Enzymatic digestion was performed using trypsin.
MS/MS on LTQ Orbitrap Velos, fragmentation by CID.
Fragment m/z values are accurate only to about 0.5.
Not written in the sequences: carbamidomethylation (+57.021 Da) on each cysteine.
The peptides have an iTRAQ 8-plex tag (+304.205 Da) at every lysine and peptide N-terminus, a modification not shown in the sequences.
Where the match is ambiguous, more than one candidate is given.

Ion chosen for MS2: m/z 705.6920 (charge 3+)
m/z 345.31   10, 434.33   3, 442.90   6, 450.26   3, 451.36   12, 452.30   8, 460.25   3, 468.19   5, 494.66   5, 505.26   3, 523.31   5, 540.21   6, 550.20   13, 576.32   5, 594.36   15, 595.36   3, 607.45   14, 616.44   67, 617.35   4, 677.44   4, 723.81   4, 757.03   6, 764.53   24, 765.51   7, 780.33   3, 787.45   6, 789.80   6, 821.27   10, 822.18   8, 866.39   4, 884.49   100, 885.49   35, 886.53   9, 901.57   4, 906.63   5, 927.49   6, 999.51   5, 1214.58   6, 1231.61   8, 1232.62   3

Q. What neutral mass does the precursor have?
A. (m/z − 1.00728) × 3 = 2114.054 Da.

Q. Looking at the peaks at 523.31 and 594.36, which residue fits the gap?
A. The gap equals 71.05 and corresponds to alanine (A), which has a residue mass of 71.04.

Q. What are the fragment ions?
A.
345.31,y3+
442.90,y8++
451.36,b6++ or y12+++
452.30,b1+
460.25,y4+
505.26,b2-H2O+
523.31,b2+
550.20,b8-H2O++ or b8-NH3++
576.32,b3-H2O+
594.36,b3+
595.36,b3+ isotope
607.45,b9-H2O++
616.44,b9++
764.53,b5+
765.51,b5+ isotope
787.45,y7+
884.49,y8+
885.49,y8+ isotope
901.57,b6+
999.51,y9+
1214.58,y11+
1231.61,b9+
1232.62,b9+ isotope

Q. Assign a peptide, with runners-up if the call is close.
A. FAAVAHSQDPPTEDGLR, firm

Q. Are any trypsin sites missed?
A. Missed cleavages: none.

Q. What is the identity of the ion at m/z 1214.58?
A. The peak at m/z 1214.58 is the ion y11+, which here means the last 11 residues (SQDPPTEDGLR), charge 1+.

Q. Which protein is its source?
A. Major facilitator superfamily domain containing 10 (Mfsd10, D3ZD83, Rattus norvegicus), residues 255 to 271 (other genes whose proteins hold it: 1).

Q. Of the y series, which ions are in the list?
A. y3, y4, y7, y8, y9 and y11.